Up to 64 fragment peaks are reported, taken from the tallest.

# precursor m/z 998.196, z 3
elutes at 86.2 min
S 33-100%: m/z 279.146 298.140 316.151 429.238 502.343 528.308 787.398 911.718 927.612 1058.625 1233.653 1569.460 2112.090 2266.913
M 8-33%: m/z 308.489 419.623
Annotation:
502.343 y4
1058.625 y9
316.151 b3 +(ac)-SSV
429.238 b4 +I
528.308 b5 +V
298.140 b3-H2O
Rank 1: (ac)-SSVIVVDSELKDSIQEYSQIIDNIKK
Match confidence: 0.60
Other candidates: none close
Neutral mass: 2991.566 Da

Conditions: Organism of origin: Candida albicans. Experimental condition: strain: T0; genotype: wild type; material: cells; medium: YPD; time: exponential phase (OD 1.0-1.5). The peptides result from digestion with trypsin. The measurements were made on Q Exactive.